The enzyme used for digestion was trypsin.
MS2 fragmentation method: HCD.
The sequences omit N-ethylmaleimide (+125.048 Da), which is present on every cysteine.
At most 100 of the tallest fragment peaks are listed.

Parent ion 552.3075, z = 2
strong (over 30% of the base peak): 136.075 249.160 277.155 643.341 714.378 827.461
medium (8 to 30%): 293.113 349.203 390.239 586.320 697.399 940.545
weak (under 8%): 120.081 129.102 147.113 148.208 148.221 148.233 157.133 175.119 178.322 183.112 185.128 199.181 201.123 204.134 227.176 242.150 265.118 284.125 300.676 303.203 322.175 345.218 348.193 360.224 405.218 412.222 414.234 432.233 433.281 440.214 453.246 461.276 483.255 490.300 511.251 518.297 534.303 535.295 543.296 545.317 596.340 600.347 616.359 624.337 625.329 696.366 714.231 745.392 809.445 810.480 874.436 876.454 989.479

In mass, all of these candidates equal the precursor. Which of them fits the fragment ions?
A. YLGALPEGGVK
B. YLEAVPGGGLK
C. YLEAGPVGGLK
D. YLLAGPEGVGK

Answer: D

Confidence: 0.99
Fragment annotation: 827.461 -> y9, 249.160 -> a2, 714.378 -> y8, 277.155 -> b2, 643.341 -> y7, 136.075 -> immonium Y, 390.239 -> b3, 586.320 -> y6, 940.545 -> y10, 414.234 -> y9^2, 360.224 -> y4, 204.134 -> y2, 157.133 -> int LA-CO, 185.128 -> int LA, 461.276 -> b4, 199.181 -> int LL-CO, 625.329 -> y7-H2O, 440.214 -> int PEGVG, 433.281 -> a4, 303.203 -> y3, 322.175 -> y7^2, 809.445 -> y9-H2O, 227.176 -> int LL, 518.297 -> b5, 490.300 -> a5, 284.125 -> int GPE, 129.102 -> y1-H2O, 696.366 -> y8-H2O, 242.150 -> int LAG, 147.113 -> y1